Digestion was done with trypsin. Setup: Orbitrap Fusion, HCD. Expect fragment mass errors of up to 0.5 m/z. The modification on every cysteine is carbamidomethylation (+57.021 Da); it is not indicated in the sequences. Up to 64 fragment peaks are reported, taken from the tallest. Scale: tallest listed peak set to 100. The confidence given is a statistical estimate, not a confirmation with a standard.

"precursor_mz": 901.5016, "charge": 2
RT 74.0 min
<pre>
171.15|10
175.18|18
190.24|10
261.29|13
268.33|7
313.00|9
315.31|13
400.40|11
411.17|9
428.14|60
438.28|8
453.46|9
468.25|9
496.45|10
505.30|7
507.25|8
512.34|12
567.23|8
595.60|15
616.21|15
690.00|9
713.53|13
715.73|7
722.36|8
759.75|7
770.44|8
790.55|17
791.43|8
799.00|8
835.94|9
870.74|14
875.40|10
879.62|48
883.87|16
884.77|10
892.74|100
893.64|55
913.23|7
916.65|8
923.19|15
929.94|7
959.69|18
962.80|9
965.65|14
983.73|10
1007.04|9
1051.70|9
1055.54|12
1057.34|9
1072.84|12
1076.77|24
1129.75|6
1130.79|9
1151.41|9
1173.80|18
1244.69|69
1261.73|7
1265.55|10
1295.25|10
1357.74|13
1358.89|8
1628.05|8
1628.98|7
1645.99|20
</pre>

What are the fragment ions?
m/z 175.18: y1 +R
m/z 790.55: y6
m/z 1261.73: y11
m/z 315.31: b3 +LSN
m/z 713.53: b7
m/z 1628.05: b15
m/z 1173.80: y10-NH3
m/z 1244.69: y11-NH3
m/z 1357.74: y12-NH3
m/z 400.40: a4
m/z 892.74: p-H2O^2
m/z 791.43: y6 iso1
m/z 1628.98: b15 iso1

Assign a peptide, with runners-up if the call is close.
LSNLIATIGENMTLRR (confidence 0.99)